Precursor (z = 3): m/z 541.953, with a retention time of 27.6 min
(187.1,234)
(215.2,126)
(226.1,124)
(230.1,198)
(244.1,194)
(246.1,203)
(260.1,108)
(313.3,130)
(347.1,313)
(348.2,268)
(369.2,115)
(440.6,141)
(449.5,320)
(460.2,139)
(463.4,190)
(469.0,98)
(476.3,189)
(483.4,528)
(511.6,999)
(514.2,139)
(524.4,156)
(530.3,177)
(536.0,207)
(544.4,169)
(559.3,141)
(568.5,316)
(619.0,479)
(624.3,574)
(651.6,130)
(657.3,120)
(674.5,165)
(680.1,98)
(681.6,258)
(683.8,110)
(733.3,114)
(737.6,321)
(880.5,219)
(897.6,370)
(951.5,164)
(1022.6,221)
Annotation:
ion	m/z
y2+	244.1
y6+	544.4
y9+	880.5
y10+	951.5
y10++	476.3
y11+	1022.6
y11++	511.6
y12++	568.5
y13++	619.0
y15++	733.3
b3+	260.1
y2-H2O+	226.1
b10-H2O++	463.4
prec-H2O+++	536.0
Candidate: SATQTIAAAQHAASAPK
Match probability: 99%
Other possibilities: none in contention
Mods: none; Elemental formula: C68H114N22O24; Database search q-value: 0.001; Organism: Mus musculus; Precursor neutral mass: 1622.837 Da; Peptide ends: one end was not made by the enzyme

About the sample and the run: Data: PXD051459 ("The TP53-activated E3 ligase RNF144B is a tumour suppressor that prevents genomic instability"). The sample derives from Mus musculus. Sample details: material: oncogene-expressing (E1A, HRas G12V) mouse embryonic fibroblasts; genotype: control shRNA (Renilla); medium: DMEM with 10% FBS. Cleavage enzyme: trypsin. Acquisition details: instrument Orbitrap Eclipse, fragmentation HCD. Expect fragment mass errors of up to 0.5 m/z.